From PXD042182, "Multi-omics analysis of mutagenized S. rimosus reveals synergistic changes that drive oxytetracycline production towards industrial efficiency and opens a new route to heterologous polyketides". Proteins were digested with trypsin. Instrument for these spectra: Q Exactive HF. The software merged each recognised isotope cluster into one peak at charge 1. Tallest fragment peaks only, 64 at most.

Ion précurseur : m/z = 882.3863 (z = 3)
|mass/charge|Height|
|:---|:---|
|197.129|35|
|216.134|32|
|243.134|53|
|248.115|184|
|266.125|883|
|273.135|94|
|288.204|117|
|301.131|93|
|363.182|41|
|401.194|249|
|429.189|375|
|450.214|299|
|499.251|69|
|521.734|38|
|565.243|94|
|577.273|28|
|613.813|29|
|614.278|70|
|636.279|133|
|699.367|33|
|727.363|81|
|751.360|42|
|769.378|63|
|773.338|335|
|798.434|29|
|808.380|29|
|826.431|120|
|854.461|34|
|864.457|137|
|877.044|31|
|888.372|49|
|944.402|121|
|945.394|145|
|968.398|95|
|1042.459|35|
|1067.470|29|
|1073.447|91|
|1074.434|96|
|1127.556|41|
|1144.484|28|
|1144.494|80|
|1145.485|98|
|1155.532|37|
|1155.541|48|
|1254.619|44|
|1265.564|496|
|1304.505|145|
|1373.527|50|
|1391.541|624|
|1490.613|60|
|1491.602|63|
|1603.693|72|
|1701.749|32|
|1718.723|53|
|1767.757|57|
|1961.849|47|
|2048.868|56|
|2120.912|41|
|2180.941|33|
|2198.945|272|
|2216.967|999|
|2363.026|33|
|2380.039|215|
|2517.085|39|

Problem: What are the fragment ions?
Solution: 2216.967 [y21]; 266.125 [b3]; 1391.541 [y13]; 429.189 [b4]; 773.338 [y7]; 450.214 [y4]; 2198.945 [y21-H2O]; 401.194 [a4]; 2380.039 [y22]; 248.115 [b3-H2O]; 1304.505 [y12]; 636.279 [y6]; 944.402 [y9]; 565.243 [y5]; 273.135 [int. HY-CO]; 301.131 [int. HY]; 1073.447 [y10]; 1603.693 [y15]; 614.278 [int. PASKDD]; 499.251 [int. PASKD]; 1490.613 [y14]; 2048.868 [y19]; 1718.723 [y16]; 1373.527 [y13-H2O]; 1155.541 [b11]; 1961.849 [y18]; 1254.619 [b12]; 1127.556 [a11]; 363.182 [y3]; 2517.085 [y23]; 521.734 [b10 2+]; 1042.459 [b10]; 2363.026 [y22-NH3]; 1701.749 [b16]; 216.134 [int. SK]; 1144.484 [y11]

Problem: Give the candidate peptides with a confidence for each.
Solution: GAHYPASKDDLVSC[+57.0215]AEGNHADSGMR
Est. probability: 99%

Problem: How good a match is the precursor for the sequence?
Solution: From the calculated m/z, 882.3871, an error of -0.9 ppm follows.